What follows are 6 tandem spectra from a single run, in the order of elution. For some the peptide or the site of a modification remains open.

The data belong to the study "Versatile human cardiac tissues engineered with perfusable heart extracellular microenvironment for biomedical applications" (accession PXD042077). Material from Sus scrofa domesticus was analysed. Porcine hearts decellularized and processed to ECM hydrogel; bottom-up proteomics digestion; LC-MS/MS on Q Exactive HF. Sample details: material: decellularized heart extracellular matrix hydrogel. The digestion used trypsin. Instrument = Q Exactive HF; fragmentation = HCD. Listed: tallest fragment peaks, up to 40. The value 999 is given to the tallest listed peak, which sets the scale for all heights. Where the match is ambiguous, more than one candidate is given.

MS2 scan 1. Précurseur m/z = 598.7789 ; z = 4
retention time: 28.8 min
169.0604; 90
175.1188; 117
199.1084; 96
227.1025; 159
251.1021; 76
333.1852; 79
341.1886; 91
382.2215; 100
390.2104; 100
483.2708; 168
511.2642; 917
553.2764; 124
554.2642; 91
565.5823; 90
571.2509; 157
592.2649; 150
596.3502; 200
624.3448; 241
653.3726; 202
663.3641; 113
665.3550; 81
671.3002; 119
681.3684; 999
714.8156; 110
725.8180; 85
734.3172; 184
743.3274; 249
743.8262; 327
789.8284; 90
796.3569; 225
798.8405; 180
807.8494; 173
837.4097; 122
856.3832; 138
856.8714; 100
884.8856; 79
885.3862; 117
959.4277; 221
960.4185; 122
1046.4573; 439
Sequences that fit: {"RPGAELGPEGSTGHSYN(deam)QYSQR": "55%", "RPGAELGPEGSTGHSYNQ(deam)YSQR": "40%"}
Neutral mass: 2391.086 Da
Interpreted peaks (best match):
y1+: 175.1188
y3+: 390.2104
y4+: 553.2764
y6+: 796.3569
y7+: 959.4277
y8+: 1046.4573
y9++: 592.2649
y11++: 671.3002
y12++: 714.8156
y13++: 743.3274
y14++: 807.8494
y16++: 884.8856
b4+: 382.2215
b5+: 511.2642
b6+: 624.3448
b7+: 681.3684
b7++: 341.1886
b17++: 856.3832
b17+++: 571.2509
y13-H2O++: 734.3172
y14-H2O++: 798.8405
b7-H2O+: 663.3641
a5+: 483.2708
a6+: 596.3502
a7+: 653.3726
int(PE-CO): 199.1084
int(PE): 227.1025
int(SY): 251.1021
y13++ isotope: 743.8262
y16++ isotope: 885.3862

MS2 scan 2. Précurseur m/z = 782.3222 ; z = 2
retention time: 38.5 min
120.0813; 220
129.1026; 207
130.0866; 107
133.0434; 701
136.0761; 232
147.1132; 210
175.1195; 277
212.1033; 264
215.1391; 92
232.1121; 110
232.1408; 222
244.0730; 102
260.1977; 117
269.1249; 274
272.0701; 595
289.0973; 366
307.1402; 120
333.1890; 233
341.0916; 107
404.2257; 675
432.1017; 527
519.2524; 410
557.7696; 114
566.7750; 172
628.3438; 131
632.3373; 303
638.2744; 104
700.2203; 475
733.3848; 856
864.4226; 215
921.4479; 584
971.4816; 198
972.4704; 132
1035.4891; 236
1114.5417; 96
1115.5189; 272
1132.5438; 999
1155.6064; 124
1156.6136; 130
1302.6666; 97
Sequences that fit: {"C(cam)Q(-nh3)C(cam)PNGMTLDATGR": "75%", "none of these": "25%"}
Neutral mass: 1562.630 Da
Interpreted peaks:
y1+: 175.1195
y2+: 232.1408
y3+: 333.1890
y4+: 404.2257
y5+: 519.2524
y6+: 632.3373
y7+: 733.3848
y8+: 864.4226
y9+: 921.4479
y10+: 1035.4891
y11+: 1132.5438
y11++: 566.7750
b2+: 272.0701
b3+: 432.1017
b6+: 700.2203
y11-H2O+: 1114.5417
y11-NH3+: 1115.5189
y11-H2O++: 557.7696
y12-NH3++: 638.2744
a1+: 133.0434
a2+: 244.0730
int(PN): 212.1033
int(TL): 215.1391
int(PNG): 269.1249

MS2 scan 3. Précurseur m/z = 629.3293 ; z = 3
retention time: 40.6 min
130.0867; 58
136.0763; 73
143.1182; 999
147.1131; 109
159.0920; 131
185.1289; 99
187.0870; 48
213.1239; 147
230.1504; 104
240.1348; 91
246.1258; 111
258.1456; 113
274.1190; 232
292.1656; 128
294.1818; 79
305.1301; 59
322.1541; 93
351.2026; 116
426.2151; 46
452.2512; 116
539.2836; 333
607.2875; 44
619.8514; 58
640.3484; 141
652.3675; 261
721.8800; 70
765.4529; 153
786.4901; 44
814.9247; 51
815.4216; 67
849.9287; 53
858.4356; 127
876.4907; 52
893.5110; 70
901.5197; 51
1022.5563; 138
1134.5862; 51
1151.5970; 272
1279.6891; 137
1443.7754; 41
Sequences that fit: {"(cam)-ISWYKEEQLLSTGFK": "85%", "none of these": "15%"}
Cleavages seen: 14 of 14; Neutral mass: 1884.966 Da
Interpreted peaks:
y1+: 147.1131
y2+: 294.1818
y3+: 351.2026
y4+: 452.2512
y5+: 539.2836
y6+: 652.3675
y7+: 765.4529
y8+: 893.5110
y9+: 1022.5563
y10+: 1151.5970
y11+: 1279.6891
y11++: 640.3484
y12++: 721.8800
y13++: 814.9247
y14++: 858.4356
b2+: 258.1456
b4+: 607.2875
y1-NH3+: 130.0867
y8-NH3+: 876.4907
y14-NH3++: 849.9287
b2-H2O+: 240.1348
b3-H2O+: 426.2151
a1+: 143.1182
a2+: 230.1504
int(SW-CO): 246.1258
int(SW): 274.1190
int(YK): 292.1656
imm Y: 136.0763
imm W: 159.0920
y13++ isotope: 815.4216

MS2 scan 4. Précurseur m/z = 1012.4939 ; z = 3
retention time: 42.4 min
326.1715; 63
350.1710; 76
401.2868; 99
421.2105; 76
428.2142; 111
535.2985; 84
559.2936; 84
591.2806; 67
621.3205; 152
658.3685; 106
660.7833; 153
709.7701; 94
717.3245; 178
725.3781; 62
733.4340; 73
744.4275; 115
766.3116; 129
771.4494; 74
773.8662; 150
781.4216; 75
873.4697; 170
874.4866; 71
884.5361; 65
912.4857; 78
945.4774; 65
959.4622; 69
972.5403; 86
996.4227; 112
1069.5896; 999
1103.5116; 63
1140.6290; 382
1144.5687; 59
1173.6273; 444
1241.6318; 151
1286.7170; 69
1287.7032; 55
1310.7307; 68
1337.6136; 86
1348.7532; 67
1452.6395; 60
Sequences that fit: {"SVYAVSSNHSAAYN(deam)GTDGLAPVEVEDLLR": "90%"}
Cleavages seen: 12 of 28; Neutral mass: 3034.460 Da
Interpreted peaks:
y3+: 401.2868
y6+: 744.4275
y7+: 873.4697
y8+: 972.5403
y9+: 1069.5896
y9++: 535.2985
y10+: 1140.6290
y12+: 1310.7307
b3+: 350.1710
b4+: 421.2105
b11+: 1103.5116
b13+: 1337.6136
b14+: 1452.6395
int(PVE): 326.1715

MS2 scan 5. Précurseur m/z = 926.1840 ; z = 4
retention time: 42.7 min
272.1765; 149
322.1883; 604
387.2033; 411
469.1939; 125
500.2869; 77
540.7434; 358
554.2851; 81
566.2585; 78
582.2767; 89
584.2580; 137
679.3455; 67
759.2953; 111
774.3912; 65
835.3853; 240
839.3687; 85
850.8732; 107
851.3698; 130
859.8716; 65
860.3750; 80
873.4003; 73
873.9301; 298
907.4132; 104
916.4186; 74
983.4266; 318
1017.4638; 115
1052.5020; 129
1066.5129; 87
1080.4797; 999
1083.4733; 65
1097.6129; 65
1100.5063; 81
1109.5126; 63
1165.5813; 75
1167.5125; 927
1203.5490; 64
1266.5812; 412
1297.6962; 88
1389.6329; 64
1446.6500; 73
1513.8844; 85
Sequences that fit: {"SLWIGYSFLMH(cam)TAAGDEGGGQSLVSPGSC(cam)LEDFR": "30%", "SLWIGYSFLM(cam)HTAAGDEGGGQSLVSPGSC(cam)LEDFR": "5%", "none of these": "65%"}
Neutral mass: 3700.707 Da
Interpreted peaks (best match):
y2+: 322.1883
y4+: 566.2585
y5+: 679.3455
y6+: 839.3687
y8+: 983.4266
y9+: 1080.4797
y9++: 540.7434
y10+: 1167.5125
y10++: 584.2580
y11+: 1266.5812
b3+: 387.2033
b4+: 500.2869
b21-H2O++: 1109.5126

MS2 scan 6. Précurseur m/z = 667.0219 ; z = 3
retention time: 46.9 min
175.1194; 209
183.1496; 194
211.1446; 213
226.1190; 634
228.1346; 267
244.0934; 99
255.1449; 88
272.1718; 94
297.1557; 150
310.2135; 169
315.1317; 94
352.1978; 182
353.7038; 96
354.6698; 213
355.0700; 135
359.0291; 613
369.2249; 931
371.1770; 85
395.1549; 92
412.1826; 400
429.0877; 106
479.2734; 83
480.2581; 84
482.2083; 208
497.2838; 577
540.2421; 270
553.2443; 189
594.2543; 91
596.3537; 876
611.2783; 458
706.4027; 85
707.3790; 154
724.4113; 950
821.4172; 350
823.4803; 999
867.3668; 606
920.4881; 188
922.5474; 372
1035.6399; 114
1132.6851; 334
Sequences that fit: {"C(cam)LPQ(-nh3)ADQAPLVVQVQPPR": "65%", "C(cam)LPQADQ(-nh3)APLVVQVQPPR": "10%", "none of these": "25%"}
Neutral mass: 1998.044 Da
Interpreted peaks (best match):
y1+: 175.1194
y2+: 272.1718
y3+: 369.2249
y4+: 497.2838
y5+: 596.3537
y6+: 724.4113
y7+: 823.4803
y8+: 922.5474
y9+: 1035.6399
y10+: 1132.6851
b3+: 371.1770
b4+: 482.2083
b5+: 553.2443
b8+: 867.3668
y2-NH3+: 255.1449
y3-NH3+: 352.1978
y4-H2O+: 479.2734
y4-NH3+: 480.2581
y6-NH3+: 707.3790
int(LP-CO): 183.1496
int(LP): 211.1446
int(QP): 226.1190
int(VQ): 228.1346
int(DQ): 244.0934
int(QAP): 297.1557
int(PLV): 310.2135
int(ADQ): 315.1317
int(PQ(-nh3)AD): 395.1549
int(DQAP): 412.1826
int(PQ(-nh3)ADQA): 594.2543